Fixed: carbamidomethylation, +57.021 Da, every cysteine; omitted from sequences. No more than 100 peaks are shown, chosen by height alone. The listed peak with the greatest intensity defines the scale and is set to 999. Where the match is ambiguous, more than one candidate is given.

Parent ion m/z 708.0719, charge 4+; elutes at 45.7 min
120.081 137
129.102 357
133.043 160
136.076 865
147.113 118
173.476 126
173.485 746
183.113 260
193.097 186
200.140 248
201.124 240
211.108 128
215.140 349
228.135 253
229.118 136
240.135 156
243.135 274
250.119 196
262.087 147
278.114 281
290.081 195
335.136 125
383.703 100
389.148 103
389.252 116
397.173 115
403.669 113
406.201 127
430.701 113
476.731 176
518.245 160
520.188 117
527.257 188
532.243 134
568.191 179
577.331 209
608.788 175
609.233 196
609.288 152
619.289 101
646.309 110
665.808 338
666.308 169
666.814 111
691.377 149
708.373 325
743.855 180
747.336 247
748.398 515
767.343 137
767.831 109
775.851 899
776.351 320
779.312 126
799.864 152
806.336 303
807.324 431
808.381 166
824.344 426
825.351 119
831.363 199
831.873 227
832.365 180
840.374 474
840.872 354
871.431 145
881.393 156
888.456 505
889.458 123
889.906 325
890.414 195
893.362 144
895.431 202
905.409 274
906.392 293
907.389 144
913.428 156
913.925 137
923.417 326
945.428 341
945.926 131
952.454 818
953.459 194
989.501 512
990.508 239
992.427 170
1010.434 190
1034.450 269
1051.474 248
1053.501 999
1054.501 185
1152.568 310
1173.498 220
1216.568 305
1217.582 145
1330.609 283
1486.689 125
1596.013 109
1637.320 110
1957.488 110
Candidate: QKFMCEVQVEGYNYTGM(+15.99)GNSTNKK, 99%
PTMs: oxidation on M17; Theoretical neutral mass: 2828.2568 Da; Matched intensity: 76%; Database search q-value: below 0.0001; Taxon: Homo sapiens; Neutral mass: 2828.258 Da; Order taken from the database: Q1-E6, S20-T21, N22-K23
Fragment matches:
- 1053.501: y10+
- 775.851: y14++
- 136.076: immonium Y
- 952.454: y9+
- 748.398: y7+
- 989.501: y10-CH4SO+
- 888.456: y9-CH4SO+
- 840.374: y15++
- 807.324: b6-NH3+
- 824.344: b6+
- 129.102: y1-H2O+
- 840.872: y15++ iso1
- 945.428: y17-NH3++
- 665.808: y12++
- 923.417: b7+
- 889.906: y16++
- 776.351: y14++ iso1
- 1152.568: y11-CH4SO+
- 1216.568: y11+
- 806.336: b6-H2O+
- 906.392: b7-NH3+
- 1330.609: y12+
- 278.114: internal-YN
- 905.409: b7-H2O+
- 1034.450: b8-NH3+
- 228.135: internal-VQ
- 1051.474: b8+
- 200.140: internal-VQ-CO
- 747.336: y13++
- 201.124: internal-EV-CO
- 990.508: y10-CH4SO+ iso1
- 577.331: y5+
- 895.431: y8+
- 831.363: y15-H2O++
- 250.119: internal-YN-CO
- 290.081: internal-CE
- 890.414: y16++ iso1
- 953.459: y9+ iso1
- 527.257: y10++
- 1054.501: y10+ iso1
- 743.855: y14-CH4SO++
- 568.191: internal-FMCE
- 476.731: y9++
- 608.788: y11++
- 666.308: y12++ iso1
- 133.043: immonium C(cam)
- 518.245: b4-NH3+
- 240.135: b2-NH3+
- 881.393: y16-NH3++
- 609.288: y11++ iso1
- 691.377: y6+
- 262.087: internal-GM(+15.99)G
- 1217.582: y11+ iso1
- 907.389: b7-NH3+ iso1
- 120.081: b2-H2O++
- 767.343: y14-NH3++
- 229.118: internal-EV
- 945.926: y17-NH3++ iso1
- 211.108: internal-EV-H2O
- 335.136: internal-GYN
- 1486.689: y14-CH4SO+
- 889.458: y9-CH4SO+ iso1
- 825.351: b6+ iso1
- 147.113: y1+
- 520.188: internal-MCEV
- 389.252: y3+
- 403.669: b6-H2O++
- 666.814: y12++ iso2
- 389.148: internal-CEV

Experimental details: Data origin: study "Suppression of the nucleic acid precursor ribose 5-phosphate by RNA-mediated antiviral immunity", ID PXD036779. This one is from Homo sapiens. GFP-Trap capture from RIPA lysates; TCEP/CAA reduction-alkylation, trypsin digestion; nanoLC on Acclaim PepMap C18 (50 cm), 98 min gradient; Orbitrap Fusion Tribrid, DDA; Byonic search for phosphosites. Experimental condition: strain: HEK293 (PKR suppressed); material: cells; time: 48 h after transfection; extract: GFP-Trap pull-down, tryptic digest. The enzyme used for digestion was trypsin. The spectra were recorded on Orbitrap Fusion.